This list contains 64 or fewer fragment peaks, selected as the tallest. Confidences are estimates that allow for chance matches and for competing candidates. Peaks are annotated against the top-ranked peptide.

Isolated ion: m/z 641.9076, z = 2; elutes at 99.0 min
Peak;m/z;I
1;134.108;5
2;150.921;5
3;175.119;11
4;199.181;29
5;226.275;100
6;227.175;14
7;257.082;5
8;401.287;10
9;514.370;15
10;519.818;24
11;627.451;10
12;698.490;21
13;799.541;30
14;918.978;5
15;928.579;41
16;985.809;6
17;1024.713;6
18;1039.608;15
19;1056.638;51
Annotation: {"175.119": "y1+", "199.181": "a2+", "227.175": "b2+", "401.287": "y3+", "514.370": "y4+", "519.818": "y9-H2O++", "627.451": "y5+", "698.490": "y6+", "799.541": "y7+", "928.579": "y8+", "1039.608": "y9-NH3+", "1056.638": "y9+"}
Peptide candidates:
1. LLQETALLLLR (99%)
Mods: none | Molecular formula: C59H107N15O16 | Monoisotopic mass: 1281.8020 Da | Matched intensity: 67% | Backbone bonds with an ion: 8 of 10 | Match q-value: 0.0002 | Organism: Chlamydomonas reinhardtii | Neutral mass: 1281.801 Da

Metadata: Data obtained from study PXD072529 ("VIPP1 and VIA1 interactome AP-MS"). Species listed for the study: Synechocystis sp. PCC 6803 and Chlamydomonas reinhardtii. The digesting enzyme was trypsin. Which fragmentation method? HCD.